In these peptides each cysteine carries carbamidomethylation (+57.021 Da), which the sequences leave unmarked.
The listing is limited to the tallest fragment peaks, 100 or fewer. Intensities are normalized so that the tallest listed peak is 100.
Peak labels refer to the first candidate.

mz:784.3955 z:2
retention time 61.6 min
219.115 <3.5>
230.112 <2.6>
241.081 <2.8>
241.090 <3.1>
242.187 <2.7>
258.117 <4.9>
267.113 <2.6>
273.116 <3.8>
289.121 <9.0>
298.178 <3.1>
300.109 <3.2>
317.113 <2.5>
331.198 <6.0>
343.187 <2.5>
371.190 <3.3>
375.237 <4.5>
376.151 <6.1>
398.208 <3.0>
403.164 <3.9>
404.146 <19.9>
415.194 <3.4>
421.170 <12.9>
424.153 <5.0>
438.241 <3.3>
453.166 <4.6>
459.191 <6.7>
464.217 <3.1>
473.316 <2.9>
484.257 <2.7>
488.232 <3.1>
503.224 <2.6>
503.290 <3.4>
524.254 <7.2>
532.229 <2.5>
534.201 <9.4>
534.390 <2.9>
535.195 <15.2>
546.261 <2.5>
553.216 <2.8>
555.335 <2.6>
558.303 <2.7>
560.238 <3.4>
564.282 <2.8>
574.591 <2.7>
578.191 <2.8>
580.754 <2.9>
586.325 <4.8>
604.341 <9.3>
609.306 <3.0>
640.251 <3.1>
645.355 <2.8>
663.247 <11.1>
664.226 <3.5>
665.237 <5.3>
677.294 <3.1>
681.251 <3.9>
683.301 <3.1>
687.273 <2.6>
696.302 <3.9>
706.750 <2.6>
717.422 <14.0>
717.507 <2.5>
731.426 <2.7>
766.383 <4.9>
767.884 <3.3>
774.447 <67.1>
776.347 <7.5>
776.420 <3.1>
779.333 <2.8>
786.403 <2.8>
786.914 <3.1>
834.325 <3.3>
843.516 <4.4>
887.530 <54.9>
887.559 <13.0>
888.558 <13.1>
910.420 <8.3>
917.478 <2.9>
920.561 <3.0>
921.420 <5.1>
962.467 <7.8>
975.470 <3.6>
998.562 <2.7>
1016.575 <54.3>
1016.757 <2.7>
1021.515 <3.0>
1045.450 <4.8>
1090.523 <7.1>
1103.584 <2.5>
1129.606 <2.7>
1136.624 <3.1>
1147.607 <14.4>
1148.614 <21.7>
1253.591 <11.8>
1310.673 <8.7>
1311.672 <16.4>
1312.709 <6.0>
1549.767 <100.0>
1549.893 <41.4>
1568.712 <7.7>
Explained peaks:
mz,ion
230.112,a2+
241.081,b2-NH3+
375.237,y3+
403.164,b3-H2O+
404.146,b3-NH3+
421.170,b3+
424.153,internal EYM
503.290,y4+
534.201,b4-H2O+
535.195,b4-NH3+
586.325,y5-H2O+
604.341,y5+
663.247,b5-H2O+
664.226,b5-NH3+
681.251,b5+
717.422,y6+
774.447,y7+
834.325,b7-NH3+
887.530,y8+
998.562,y9-H2O+
1016.575,y9+
1129.606,y10-H2O+
1147.607,y10+
1310.673,y11+
Proposed peptide: QEYMELGLTQTVR
Confidence in the match: 99%
Other contenders: nothing close
Chemical formula: C67H110N18O23S; Precursor error: +3.3 ppm; Share of listed intensity explained: 41%; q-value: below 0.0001; Residues the ladder does not order: Q1-E2, T11-R13

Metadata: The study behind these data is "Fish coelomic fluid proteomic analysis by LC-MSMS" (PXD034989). The digest was prepared with trypsin. The mass spectrometer used for acquisition was timsTOF Pro.